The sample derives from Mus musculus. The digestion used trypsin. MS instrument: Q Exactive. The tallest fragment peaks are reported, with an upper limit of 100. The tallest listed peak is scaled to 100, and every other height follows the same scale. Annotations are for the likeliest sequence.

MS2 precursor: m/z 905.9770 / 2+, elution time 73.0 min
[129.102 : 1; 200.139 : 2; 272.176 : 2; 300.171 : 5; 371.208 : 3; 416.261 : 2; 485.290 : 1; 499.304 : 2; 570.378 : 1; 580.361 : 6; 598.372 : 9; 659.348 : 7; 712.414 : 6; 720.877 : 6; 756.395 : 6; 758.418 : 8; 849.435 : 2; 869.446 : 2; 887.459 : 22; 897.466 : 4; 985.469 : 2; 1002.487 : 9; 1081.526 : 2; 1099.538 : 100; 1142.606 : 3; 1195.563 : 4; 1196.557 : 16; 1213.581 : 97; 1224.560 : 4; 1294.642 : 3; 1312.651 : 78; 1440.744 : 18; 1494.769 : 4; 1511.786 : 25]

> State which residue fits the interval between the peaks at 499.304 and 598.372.
Observed difference: 99.068. Matching residue: valine (V). Residue mass: 99.068.

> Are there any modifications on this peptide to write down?
No, there is none to report.

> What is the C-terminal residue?
R, that is, arginine.

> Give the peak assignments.
y4 at 416.261, y7 at 659.348, y8 at 758.418, y9 at 887.459, y10 at 1002.487, y11 at 1099.538, y12 at 1213.581, y13 at 1312.651, y14 at 1440.744, y14++ at 720.877, y15 at 1511.786, y15++ at 756.395, y16++ at 849.435, b2 at 300.171, b3 at 371.208, b4 at 499.304, b5 at 598.372, b6 at 712.414, y9-H2O at 869.446, y11-H2O at 1081.526, y12-H2O at 1195.563, y12-NH3 at 1196.557, y13-H2O at 1294.642, y15-NH3 at 1494.769, b5-H2O at 580.361, a2 at 272.176, a5 at 570.378, p-NH3++ at 897.466, int(AK) at 200.139, int(WAKV) at 485.290

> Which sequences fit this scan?
LWAKVNPDEVGGEALGR (prob. 0.99)